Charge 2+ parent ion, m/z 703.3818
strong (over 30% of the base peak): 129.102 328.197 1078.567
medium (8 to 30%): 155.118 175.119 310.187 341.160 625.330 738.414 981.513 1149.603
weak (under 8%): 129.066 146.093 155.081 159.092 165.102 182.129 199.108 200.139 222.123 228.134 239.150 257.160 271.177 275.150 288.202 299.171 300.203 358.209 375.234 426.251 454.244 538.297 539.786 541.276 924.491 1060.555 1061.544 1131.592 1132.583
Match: GAKAPGWLSYSLR - firm, 99%
PTMs: none | Elemental formula: C65H100N18O17 | Calculated monoisotopic mass: 1404.7514 Da | Intensity explained: 76% | Bond coverage: 11 of 12 | Observed mass: 1404.749 Da | Order not shown by the fragments: G1-A2
Identified fragments: [(129.066, "b2"), (155.081, "PG internal"), (159.092, "immonium W"), (175.119, "y1"), (200.139, "AK internal"), (239.150, "b3-H2O"), (257.160, "b3"), (271.177, "y2-NH3"), (288.202, "y2"), (300.203, "a4"), (310.187, "b4-H2O"), (328.197, "b4"), (341.160, "PGW internal"), (358.209, "y3-NH3"), (375.234, "y3"), (454.244, "PGWL internal"), (538.297, "y4"), (539.786, "y9^2+"), (541.276, "PGWLS internal"), (625.330, "y5"), (738.414, "y6"), (924.491, "y7"), (981.513, "y8"), (1060.555, "y9-H2O"), (1061.544, "y9-NH3"), (1078.567, "y9"), (1131.592, "y10-H2O"), (1132.583, "y10-NH3"), (1149.603, "y10")]

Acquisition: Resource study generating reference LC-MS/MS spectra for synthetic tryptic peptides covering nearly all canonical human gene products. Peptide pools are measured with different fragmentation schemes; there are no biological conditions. The sample: run type: standard. Spectra were acquired by HCD fragmentation. Material: synthetic peptides.